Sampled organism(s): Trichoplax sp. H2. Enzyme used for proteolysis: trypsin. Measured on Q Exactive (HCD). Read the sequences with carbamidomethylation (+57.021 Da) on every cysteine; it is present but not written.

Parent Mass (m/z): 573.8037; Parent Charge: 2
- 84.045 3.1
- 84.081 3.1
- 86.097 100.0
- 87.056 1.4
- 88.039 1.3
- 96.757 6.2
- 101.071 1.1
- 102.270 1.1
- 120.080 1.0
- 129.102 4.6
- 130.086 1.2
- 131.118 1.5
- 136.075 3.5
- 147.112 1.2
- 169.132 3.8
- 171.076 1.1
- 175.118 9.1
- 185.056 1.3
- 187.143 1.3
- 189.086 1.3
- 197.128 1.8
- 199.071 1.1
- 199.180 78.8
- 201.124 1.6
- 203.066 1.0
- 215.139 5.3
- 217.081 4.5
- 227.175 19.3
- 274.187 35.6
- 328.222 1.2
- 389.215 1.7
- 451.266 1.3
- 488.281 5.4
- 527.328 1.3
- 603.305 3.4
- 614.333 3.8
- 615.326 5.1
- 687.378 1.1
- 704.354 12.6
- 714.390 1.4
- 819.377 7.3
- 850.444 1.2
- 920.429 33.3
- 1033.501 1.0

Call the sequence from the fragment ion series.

The precursor ion at m/z 573.8037 carries charge 2+, so its neutral mass is 1145.593 Da.

y series, read from the C-terminus, beginning at water plus a proton (19.018):
y1 175.118: +156.100 = R
y2 274.187: +99.069 = V
y3 389.215: +115.028 = D
y4 488.281: +99.066 = V
y5 603.305: +115.024 = D
y6 704.354: +101.049 = T
y7 819.377: +115.023 = D
y8 920.429: +101.052 = T
From the end of the y ladder to the whole peptide (MH+): 226.17 = a gap consistent with L/I + L/I

b series, read from the N-terminus, beginning at a proton (1.007):
b2 227.175: +226.168 = a gap consistent with L/I + L/I
b3 328.222: +101.047 = T

The steps fix <gap 226.168>TDTDVDVR, where a mass stands for residues that they leave open.

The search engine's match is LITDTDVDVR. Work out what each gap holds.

Gap 226.168 -> LI (226.168)
Peptide mass: 1145.593 Da (calculated).

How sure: 99%
Annotation: 175.118: y1; 274.187: y2; 389.215: y3; 488.281: y4; 603.305: y5; 704.354: y6; 819.377: y7; 920.429: y8; 227.175: b2; 328.222: b3; 199.180: a2; 187.143: internal-IT-CO; 189.086: internal-TD-CO; 197.128: internal-IT-H2O; 199.071: internal-TD-H2O; 215.139: internal-IT; 217.081: internal-TD; 86.097: L/I immonium; 88.039: D immonium